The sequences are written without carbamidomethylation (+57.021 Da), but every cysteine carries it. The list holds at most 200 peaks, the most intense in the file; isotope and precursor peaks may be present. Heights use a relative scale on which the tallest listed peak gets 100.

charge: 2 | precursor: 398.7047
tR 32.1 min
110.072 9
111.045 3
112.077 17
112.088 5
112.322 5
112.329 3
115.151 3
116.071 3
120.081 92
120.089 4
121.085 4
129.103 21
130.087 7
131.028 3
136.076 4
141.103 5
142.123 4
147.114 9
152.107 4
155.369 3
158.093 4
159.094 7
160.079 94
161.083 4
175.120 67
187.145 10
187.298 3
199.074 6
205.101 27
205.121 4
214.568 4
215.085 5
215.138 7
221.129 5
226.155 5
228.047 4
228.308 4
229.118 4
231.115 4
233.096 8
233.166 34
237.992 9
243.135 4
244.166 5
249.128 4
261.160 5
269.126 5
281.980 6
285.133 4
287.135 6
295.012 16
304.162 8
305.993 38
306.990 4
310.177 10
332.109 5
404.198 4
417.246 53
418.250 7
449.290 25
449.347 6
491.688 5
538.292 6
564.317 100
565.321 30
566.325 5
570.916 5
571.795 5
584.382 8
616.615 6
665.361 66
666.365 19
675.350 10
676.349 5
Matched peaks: 175.120: y1+; 304.162: y2+; 417.246: y3+; 564.317: y4+; 665.361: y5+; 233.096: b2+; 158.093: y1-NH3+; 287.135: y2-NH3+; 215.085: b2-H2O+; 205.101: a2+; 215.138: internal-LE-CO; 233.166: internal-FL-CO; 243.135: internal-LE; 261.160: internal-FL; 112.088: imm(R-NH3); 120.081: imm(F); 121.085: imm(F) 13C; 418.250: y3+ 13C; 565.321: y4+ 13C; 566.325: y4+ 13C2; 666.365: y5+ 13C
Shortlist:
1. MTFLER | fair
2. MTFIER | speculative

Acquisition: Source species: Homo sapiens. The proteins underwent trypsin digestion. Tandem mass spectra were obtained by HCD.